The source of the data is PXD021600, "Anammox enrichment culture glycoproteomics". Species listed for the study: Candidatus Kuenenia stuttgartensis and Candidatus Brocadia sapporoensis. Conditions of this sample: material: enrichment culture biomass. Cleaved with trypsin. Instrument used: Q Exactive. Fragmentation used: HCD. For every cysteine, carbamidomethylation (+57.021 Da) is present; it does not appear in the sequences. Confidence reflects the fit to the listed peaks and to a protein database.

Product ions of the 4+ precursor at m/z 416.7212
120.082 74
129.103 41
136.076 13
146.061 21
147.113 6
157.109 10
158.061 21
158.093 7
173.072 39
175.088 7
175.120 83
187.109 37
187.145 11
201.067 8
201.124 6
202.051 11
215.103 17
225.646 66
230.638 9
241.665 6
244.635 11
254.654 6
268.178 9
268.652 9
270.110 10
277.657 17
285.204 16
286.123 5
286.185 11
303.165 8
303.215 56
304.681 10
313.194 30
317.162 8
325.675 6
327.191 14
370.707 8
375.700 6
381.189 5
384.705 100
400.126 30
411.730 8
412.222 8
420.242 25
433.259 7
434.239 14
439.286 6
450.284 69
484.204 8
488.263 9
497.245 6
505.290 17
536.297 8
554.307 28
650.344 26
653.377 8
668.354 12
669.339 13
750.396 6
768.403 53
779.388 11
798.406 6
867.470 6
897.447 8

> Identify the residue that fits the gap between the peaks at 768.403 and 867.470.
The gap equals 99.067 and corresponds to valine (V), which has a residue mass of 99.068.

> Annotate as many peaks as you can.
y1 +R	175.120
y2 +K	303.215
y3 +F	450.284
y3++	225.646
y4 +W(diox)	668.354
b2 +RK	285.204
b5 +PGD	554.307
b5++	277.657
b6 +V	653.377
b6++	327.191
b7 +D	768.403
b7++	384.705
b8 +V	867.470
b8++	434.239
y1-H2O	157.109
y1-NH3	158.093
y2-NH3	286.185
y3-NH3	433.259
y4-H2O	650.344
y5-H2O	779.388
b2-NH3	268.178
b5-H2O	536.297
b5-H2O++	268.652
b7-H2O	750.396
b7-H2O++	375.700
p-H2O++++	412.222
internal DV-CO	187.109
internal DV	215.103
internal PGD	270.110
internal PGDVD	484.204
imm. F	120.082

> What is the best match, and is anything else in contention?
RKPGDVDVEW(diox)FKR (very likely)

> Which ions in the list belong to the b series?
b2, b5, b6, b7 and b8.